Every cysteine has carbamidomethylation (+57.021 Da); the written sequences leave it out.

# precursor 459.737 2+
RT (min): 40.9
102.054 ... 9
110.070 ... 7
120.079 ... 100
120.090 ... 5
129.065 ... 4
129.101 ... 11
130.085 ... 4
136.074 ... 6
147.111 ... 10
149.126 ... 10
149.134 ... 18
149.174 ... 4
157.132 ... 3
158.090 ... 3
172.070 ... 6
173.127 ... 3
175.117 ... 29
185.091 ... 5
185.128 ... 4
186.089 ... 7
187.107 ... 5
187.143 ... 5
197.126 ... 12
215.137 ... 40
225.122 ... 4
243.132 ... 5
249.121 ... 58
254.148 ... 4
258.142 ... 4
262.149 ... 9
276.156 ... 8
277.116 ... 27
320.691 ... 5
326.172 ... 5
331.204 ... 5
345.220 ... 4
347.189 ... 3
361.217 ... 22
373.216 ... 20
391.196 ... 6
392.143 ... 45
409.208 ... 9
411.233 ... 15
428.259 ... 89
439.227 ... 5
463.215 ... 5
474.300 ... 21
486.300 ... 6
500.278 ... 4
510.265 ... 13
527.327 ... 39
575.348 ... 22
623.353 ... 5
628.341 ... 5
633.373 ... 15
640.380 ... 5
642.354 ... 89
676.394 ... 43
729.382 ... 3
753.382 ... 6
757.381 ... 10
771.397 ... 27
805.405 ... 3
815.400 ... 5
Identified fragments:
m/z 175.117: y1
m/z 331.204: y3
m/z 428.259: y4
m/z 527.327: y5
m/z 642.354: y6
m/z 771.397: y7
m/z 277.116: b2
m/z 392.143: b3
m/z 158.090: y1-NH3
m/z 411.233: y4-NH3
m/z 753.382: y7-H2O
m/z 249.121: a2
m/z 197.126: internal VP
m/z 254.148: internal VPG
m/z 102.054: immonium E
m/z 120.079: immonium F
Best match: FEDVPGVR (confidence 99%)
Modifications: none
Formula: C41H63N11O13
Calculated mass: 917.4607 Da
Matched intensity: 56%
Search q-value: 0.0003
Protein match: Anion exchange protein 2 (SLC4A2, P04920)
Protein's organism: Homo sapiens
Order not fixed by the main ion series: G6-V7

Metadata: The sample is from Homo sapiens. The sample: material: retinal pigment epithelium, organelle-enriched fraction; clinical group: no AMD (Minnesota Grading System stage 1). The proteins underwent trypsin digestion. MS/MS acquired on Orbitrap Fusion Lumos.